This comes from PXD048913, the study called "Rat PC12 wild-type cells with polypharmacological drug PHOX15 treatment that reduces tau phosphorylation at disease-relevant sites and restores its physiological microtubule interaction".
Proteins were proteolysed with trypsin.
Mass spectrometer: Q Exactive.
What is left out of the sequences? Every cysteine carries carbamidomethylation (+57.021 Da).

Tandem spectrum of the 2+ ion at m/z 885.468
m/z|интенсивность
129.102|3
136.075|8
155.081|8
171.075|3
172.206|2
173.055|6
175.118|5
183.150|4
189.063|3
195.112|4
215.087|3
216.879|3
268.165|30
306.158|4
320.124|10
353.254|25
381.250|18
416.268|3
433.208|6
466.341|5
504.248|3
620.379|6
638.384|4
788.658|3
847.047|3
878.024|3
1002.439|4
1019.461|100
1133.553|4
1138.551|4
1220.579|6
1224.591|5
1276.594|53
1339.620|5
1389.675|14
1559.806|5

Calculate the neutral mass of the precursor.
Neutral mass: 1768.921 Da; formula: (m/z − 1.00728) × 2.

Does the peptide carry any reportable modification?
The answer is no.

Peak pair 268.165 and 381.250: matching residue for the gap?
Difference 113.085, in line with leucine or isoleucine (L/I) (residue mass 113.084).

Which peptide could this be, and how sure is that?
LPGLIGSIPGPFGEEMR
Estimated confidence: confident, 99%

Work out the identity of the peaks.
{"155.081": "int. PG", "175.118": "y1", "183.150": "a2", "268.165": "b3", "306.158": "y2", "353.254": "a4", "381.250": "b4", "620.379": "b7-H2O", "638.384": "b7", "1002.439": "y9-NH3", "1019.461": "y9", "1276.594": "y12", "1389.675": "y13"}

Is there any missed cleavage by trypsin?
No, none.